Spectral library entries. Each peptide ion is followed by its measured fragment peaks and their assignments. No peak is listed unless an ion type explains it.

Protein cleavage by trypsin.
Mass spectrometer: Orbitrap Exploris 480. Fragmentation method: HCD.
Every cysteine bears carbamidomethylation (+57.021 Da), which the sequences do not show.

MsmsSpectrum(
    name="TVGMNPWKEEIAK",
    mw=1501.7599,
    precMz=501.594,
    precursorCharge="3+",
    msms=[(173.1284,100.0,"a2"),(1000.5458,22.8,"y8"),(651.8288,18.8,"y11(2+)"),(129.1022,14.9,"y1-H2O"),(218.1501,12.7,"y2"),(147.1127,12.4,"y1"),(161.0743,11.3,"internal GM-CO"),(201.1235,11.3,"b2"),(189.0693,10.2,"internal GM"),(717.4140,9.6,"y6"),(589.3186,8.9,"y5"),(557.7980,7.8,"y9(2+)"),(130.0863,7.3,"y1-NH3"),(903.4916,7.2,"y7"),(284.1398,5.4,"internal PW"),(549.2858,5.3,"y9-NH3(2+)"),(303.1122,4.8,"internal GMN"),(783.4026,4.4,"internal PWKEEI"),(256.1451,4.2,"internal PW-CO"),(1114.5925,3.8,"y9"),(460.2771,3.5,"y4"),(670.3188,3.2,"b12-NH3(2+)"),(452.2513,2.9,"y7(2+)"),(412.2349,2.9,"internal PWK"),(159.0917,2.9,"imm. W"),(331.2341,2.7,"y3"),(571.3097,2.7,"y5-H2O"),(246.0910,2.5,"internal MN"),(200.1392,2.2,"y2-H2O")]
)
Confidence: confident, 99%

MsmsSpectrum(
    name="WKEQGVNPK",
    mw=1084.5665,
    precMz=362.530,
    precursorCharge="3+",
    msms=[(129.1022,100.0,"y1-H2O"),(244.1660,68.6,"y2"),(159.0916,48.6,"imm. W"),(514.2983,37.3,"y5"),(147.1127,34.2,"y1"),(450.2506,32.2,"y8(2+)"),(358.2087,30.3,"y3"),(771.3994,21.1,"y7"),(642.3568,18.0,"y6"),(625.3291,17.1,"y6-NH3"),(226.1552,17.1,"y2-H2O"),(130.0862,16.7,"y1-NH3"),(341.1818,15.0,"y3-NH3"),(441.7378,14.0,"y8-NH3(2+)"),(356.8542,11.3,"prec-NH3(3+)"),(298.1543,10.0,"b2-NH3"),(457.2763,6.7,"y4"),(612.2784,6.1,"b5-NH3")]
)
Confidence: confident, 99%

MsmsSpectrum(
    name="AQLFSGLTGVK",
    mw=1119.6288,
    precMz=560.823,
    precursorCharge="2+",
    msms=[(200.1030,100.0,"b2"),(921.5397,56.9,"y9"),(808.4553,55.5,"y8"),(661.3871,42.7,"y7"),(183.0764,40.8,"b2-NH3"),(404.2504,18.8,"y4"),(574.3560,15.6,"y6"),(313.1872,14.5,"b3"),(303.2028,13.8,"y3"),(120.0807,13.6,"imm. F"),(129.1021,11.0,"y1-H2O"),(147.1127,10.9,"y1"),(1032.5721,7.3,"y10-NH3"),(516.2968,5.7,"y10-H2O(2+)"),(172.1080,5.0,"a2"),(130.0862,4.3,"y1-NH3"),(790.4449,4.1,"y8-H2O"),(517.3370,3.8,"y5"),(246.1819,3.4,"y2"),(296.1606,3.4,"b3-NH3"),(903.5288,3.3,"y9-H2O"),(242.1504,3.2,"internal QL"),(405.2165,3.0,"internal LFSG"),(258.1444,2.6,"internal SGL")]
)
Confidence: confident, 99%